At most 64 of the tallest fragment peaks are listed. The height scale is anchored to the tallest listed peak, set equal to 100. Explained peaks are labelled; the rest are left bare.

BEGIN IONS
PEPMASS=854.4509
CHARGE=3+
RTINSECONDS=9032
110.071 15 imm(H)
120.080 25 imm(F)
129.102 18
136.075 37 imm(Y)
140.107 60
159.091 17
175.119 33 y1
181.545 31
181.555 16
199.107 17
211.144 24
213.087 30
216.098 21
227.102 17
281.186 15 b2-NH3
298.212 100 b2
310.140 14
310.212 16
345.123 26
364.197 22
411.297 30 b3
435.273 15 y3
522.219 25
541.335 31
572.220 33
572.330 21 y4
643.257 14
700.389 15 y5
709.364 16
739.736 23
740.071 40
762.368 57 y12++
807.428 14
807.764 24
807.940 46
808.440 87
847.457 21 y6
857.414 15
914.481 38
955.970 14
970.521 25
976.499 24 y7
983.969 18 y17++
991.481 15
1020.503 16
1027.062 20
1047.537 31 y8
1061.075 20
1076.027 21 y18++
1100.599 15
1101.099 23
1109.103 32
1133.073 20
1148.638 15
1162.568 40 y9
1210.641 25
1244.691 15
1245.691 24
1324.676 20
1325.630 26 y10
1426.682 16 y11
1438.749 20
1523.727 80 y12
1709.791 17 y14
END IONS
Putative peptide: IK[+56.0262]LK[+56.0262]GTVGEPTYDAEFQHFLR
Est. probability: 90%
Modifications: propionylation on K2 and propionylation on K4; Calculated monoisotopic mass: 2560.3326 Da; Error: -0.7 ppm; Backbone bonds with an ion: 15 of 20; From protein: Cytoplasmic dynein 1 heavy chain 1 (DYNC1H1, Q14204); Residues: 3890-3910; Precursor neutral mass: 2560.331 Da; Stretches of unproven order: I1-K2, G5-V7, G8-E9, F19-L20

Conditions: Species in the dataset: Escherichia coli and Homo sapiens. Digestion: trypsin. Instrument = Orbitrap Eclipse; fragmentation = HCD.